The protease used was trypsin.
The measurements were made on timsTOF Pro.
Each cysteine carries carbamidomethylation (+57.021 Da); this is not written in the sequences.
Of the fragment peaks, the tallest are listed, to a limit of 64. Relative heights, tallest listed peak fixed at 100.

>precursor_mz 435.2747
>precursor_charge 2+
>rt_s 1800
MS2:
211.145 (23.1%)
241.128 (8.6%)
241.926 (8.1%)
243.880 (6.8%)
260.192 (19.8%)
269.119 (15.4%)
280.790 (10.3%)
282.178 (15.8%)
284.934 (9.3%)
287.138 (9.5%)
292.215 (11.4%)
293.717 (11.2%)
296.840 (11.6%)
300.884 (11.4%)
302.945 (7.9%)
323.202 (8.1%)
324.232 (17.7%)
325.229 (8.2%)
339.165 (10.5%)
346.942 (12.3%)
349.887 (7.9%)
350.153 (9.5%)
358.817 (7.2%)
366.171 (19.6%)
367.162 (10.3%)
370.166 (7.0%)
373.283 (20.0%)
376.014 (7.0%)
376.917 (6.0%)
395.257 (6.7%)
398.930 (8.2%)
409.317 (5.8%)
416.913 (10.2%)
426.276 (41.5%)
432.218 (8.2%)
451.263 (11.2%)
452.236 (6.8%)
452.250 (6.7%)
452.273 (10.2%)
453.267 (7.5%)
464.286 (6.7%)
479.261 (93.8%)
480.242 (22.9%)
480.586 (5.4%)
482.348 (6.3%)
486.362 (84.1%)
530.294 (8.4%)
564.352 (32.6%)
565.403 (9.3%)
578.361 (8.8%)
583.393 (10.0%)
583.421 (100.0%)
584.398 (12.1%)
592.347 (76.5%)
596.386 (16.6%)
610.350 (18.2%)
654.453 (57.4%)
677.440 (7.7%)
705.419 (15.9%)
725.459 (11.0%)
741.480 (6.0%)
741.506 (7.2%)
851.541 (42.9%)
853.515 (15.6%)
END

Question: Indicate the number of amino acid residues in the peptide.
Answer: Peptide length = 8 residues.

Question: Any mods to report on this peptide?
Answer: No, none to report.

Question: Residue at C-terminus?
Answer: Lysine (K)

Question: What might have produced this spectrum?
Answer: QSAPLLLK
Certainty: almost certain

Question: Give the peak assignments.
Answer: int(PL) 211.145, y2 260.192, b3-H2O 269.119, int(APL) 282.178, b3 287.138, y5 2+ 292.215, b4-H2O 366.171, b4-NH3 367.162, y3 373.283, precursor-H2O 2+ 426.276, b5-H2O 479.261, b5-NH3 480.242, y4 486.362, y5 583.421, b6-H2O 592.347, b6 610.350, y6 654.453, b7-H2O 705.419, y7 741.480

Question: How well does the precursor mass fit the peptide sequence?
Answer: m/z calculated: 435.2764. Resulting error: -3.9 ppm.

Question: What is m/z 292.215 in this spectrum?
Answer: m/z 292.215 is identified as y5 2+, representing the last 5 residues (PLLLK), charge 2+.